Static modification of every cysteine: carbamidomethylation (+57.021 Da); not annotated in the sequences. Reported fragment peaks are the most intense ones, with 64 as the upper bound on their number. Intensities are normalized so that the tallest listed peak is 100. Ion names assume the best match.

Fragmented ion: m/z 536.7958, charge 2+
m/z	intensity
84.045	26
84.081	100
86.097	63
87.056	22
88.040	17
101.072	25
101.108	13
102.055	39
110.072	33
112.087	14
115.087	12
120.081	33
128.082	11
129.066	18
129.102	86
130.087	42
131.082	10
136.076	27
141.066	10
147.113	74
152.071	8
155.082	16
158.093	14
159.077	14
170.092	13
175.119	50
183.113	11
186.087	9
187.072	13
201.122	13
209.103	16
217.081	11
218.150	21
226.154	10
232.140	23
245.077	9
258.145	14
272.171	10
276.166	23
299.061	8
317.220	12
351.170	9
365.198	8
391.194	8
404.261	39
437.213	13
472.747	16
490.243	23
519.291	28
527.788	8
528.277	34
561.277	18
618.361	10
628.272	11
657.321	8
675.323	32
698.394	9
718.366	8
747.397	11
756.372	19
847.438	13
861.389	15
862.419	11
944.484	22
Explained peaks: 84.08 is immonium K-NH3, 129.10 is y1-H2O, 147.11 is y1, 130.09 is y1-NH3, 528.28 is parent-NH3^2+, 944.48 is y10, 218.15 is y2, 756.37 is b8, 88.04 is immonium D, 472.75 is y10^2+, 201.12 is y2-NH3, 101.11 is a1, 847.44 is y9, 317.22 is y3, 226.15 is b2, 527.79 is parent-H2O^2+
Rank 1: KPGMGVADVAK
How sure: near certain, 99%
Mods: none
Calculated mass: 1071.5747 Da
Mass error: +2.2 ppm
Matched intensity: 37%
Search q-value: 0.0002
Protein match: HMG box domain-containing protein (hmg-1.1, G5EFV4)
Position in protein: 48-58
Species: Caenorhabditis elegans

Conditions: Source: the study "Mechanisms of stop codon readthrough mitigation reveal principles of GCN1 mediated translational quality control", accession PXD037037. Species in the dataset: Caenorhabditis elegans and Homo sapiens. Proteolysis was carried out with trypsin. The peptide ions were fragmented by HCD; the mass spectrometer was Q Exactive HF.